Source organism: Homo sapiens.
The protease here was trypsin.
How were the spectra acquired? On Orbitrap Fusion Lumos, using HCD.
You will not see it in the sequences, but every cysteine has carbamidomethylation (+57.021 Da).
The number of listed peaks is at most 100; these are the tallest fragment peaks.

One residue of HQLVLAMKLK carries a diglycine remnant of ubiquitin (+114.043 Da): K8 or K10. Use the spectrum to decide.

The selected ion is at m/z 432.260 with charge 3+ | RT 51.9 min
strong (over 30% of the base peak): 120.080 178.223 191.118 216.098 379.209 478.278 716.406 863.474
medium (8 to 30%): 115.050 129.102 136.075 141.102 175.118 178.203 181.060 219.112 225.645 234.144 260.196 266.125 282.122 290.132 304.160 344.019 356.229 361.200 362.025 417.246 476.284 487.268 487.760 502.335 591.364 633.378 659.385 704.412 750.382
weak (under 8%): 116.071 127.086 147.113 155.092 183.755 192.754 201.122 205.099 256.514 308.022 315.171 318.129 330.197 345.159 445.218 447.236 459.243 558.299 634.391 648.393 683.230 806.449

Localized to K8: HQLVLAMK[GG]LK. Compatible with y1 at 147.113 and y2 at 260.196: K8. Not compatible: K10.

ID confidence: 0.99
Peak assignments:
| m/z | ion |
|---|---|
| 129.10 | y1-H2O |
| 147.11 | y1 |
| 260.20 | y2 |
| 266.13 | b2 |
| 361.20 | b3-H2O |
| 379.21 | b3 |
| 478.28 | b4 |
| 502.34 | y3 |
| 591.36 | b5 |
| 633.38 | y4 |
| 704.41 | y5 |